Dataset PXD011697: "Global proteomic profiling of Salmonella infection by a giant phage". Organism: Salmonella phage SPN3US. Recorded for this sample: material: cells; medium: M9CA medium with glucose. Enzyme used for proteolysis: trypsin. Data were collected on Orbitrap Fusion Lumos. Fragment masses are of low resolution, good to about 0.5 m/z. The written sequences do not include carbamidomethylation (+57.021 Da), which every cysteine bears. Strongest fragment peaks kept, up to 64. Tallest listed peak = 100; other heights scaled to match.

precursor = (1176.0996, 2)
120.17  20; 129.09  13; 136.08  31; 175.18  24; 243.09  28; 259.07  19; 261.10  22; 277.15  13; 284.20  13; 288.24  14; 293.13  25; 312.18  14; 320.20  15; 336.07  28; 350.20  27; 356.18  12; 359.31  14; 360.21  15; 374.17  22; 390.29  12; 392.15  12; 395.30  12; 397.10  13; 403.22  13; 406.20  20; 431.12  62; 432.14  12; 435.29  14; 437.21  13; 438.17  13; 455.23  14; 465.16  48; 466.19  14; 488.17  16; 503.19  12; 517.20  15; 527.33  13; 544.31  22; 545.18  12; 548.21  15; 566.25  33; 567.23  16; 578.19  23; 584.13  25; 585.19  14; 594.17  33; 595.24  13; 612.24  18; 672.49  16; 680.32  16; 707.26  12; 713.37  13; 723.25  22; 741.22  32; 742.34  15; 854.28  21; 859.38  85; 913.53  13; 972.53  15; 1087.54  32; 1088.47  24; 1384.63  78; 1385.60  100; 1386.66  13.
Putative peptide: EFDGYEIIPTVSSGLAQIQQR (99%)
Modified residues: none
Monoisotopic mass: 2350.1805 Da
Bond coverage: 10 of 20
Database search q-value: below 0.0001
Precursor neutral mass: 2350.185 Da
Order not shown by the fragments: E1-F2, G4-Y5, P9-V11, G14-Q17, I18-Q20
Fragment matches: 120.17 is immonium F; 136.08 is immonium Y; 175.18 is y1; 259.07 is b2-H2O; 277.15 is b2; 374.17 is b3-H2O; 392.15 is b3; 431.12 is y3 or b4-H2O; 527.33 is y4-NH3; 544.31 is y4; 584.13 is a5; 594.17 is b5-H2O; 595.24 is b5-H2O 13C; 612.24 is b5; 723.25 is b6-H2O; 741.22 is b6; 742.34 is b6 13C; 854.28 is b7; 913.53 is y8; 1087.54 is y10; 1088.47 is y10 13C; 1384.63 is y13